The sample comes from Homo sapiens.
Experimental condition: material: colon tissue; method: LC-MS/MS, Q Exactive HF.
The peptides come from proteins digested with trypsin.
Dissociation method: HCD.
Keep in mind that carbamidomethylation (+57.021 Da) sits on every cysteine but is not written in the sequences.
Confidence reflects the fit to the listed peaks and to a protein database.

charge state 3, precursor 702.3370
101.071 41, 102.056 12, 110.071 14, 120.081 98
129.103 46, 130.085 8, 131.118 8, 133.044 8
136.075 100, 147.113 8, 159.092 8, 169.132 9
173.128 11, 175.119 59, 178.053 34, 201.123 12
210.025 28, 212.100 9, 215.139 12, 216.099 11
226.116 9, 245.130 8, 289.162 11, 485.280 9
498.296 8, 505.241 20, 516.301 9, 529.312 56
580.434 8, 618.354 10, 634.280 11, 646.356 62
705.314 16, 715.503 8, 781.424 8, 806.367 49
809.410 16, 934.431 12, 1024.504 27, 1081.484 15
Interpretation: RSTSTLYSQFQTAESENR
Probability correct: 0.99
Calculated monoisotopic mass: 2103.9821 Da
Bonds covered: 10 of 17
Protein match: Myotubularin-related protein 5 (SBF1, O95248)
Location: 1746-1763
Protein's organism: Homo sapiens
Precursor neutral mass: 2103.989 Da
Order not fixed by the main ion series: R1-L6, S8-Q9, S15-E16
Ions assigned:
imm. Q 101.071
imm. E 102.056
imm. F 120.081
imm. Y 136.075
y1 175.119
internal TL 215.139
internal SQ 216.099
y2 289.162
y4 505.241
a6 618.354
y5 634.280
b6 646.356
y6 705.314
a7 781.424
y7 806.367
b7 809.410
y8 934.431
b9 1024.504
y9 1081.484